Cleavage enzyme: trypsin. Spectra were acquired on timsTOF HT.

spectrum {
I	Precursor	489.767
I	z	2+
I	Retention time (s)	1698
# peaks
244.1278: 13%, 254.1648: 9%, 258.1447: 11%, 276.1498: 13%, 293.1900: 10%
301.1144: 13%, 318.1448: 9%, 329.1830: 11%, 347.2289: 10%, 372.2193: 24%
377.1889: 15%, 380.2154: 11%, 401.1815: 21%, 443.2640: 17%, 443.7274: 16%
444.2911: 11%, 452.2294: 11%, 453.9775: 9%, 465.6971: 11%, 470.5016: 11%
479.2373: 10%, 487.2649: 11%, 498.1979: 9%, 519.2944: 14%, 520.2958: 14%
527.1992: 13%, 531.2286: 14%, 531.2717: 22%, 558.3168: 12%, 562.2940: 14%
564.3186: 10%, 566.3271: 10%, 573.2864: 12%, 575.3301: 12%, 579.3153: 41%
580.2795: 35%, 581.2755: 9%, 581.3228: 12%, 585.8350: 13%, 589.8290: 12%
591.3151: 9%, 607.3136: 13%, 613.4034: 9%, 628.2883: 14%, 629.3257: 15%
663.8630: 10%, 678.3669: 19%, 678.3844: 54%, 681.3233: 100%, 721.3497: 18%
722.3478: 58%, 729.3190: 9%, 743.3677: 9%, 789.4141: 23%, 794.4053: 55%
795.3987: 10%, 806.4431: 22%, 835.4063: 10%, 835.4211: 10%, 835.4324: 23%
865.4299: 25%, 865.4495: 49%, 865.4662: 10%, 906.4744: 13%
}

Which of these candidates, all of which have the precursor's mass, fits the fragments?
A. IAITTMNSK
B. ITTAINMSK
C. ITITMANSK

Result: A, IAITTMNSK.

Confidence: firm, 98%
Peak identities: y4 at 479.2373; y5 at 580.2795; y6 at 681.3233; y7 at 794.4053; y8 at 865.4495